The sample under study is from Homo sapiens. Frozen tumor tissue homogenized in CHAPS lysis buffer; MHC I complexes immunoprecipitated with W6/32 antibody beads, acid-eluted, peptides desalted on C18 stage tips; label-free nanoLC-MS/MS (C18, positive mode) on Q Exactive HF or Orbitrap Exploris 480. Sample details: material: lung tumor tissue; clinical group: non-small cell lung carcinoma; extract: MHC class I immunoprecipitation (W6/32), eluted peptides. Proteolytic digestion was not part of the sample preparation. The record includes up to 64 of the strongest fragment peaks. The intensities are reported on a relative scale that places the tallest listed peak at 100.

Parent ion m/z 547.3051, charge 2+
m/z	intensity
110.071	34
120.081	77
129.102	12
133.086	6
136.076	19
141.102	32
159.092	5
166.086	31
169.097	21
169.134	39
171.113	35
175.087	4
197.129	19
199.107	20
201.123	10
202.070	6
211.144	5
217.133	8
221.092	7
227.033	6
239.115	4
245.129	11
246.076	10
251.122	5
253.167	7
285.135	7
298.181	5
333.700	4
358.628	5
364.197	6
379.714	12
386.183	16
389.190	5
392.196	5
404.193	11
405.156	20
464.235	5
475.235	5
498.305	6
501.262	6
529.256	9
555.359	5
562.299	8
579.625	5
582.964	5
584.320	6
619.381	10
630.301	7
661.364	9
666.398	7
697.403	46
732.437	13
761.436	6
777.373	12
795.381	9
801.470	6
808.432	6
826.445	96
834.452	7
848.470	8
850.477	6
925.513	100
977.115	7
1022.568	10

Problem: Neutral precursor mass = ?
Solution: 1092.596 Da, i.e. (m/z − 1.00728) × 2.

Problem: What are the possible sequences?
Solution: APVELRYVF (very strong, 99%)

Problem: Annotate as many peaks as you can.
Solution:
imm(F)	120.081
imm(Y)	136.076
a2	141.102
y1	166.086
b2	169.097
internal-PV-CO	169.134
internal-PV	197.129
b6++	333.700
internal-VELR	498.305
internal-ELRY	562.299
y4	584.320
b6	666.398
y5	697.403
y6-H2O	808.432
y6	826.445
y7	925.513
y8	1022.568

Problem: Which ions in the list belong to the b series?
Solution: b2 and b6.

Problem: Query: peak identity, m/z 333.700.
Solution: Ion: b6++. m/z: 333.700. Corresponds to the first 6 residues (APVELR), charge 2+.

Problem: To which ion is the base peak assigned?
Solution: The ion y7 gives the peak at m/z 925.513; it corresponds to the last 7 residues (VELRYVF), charge 1+.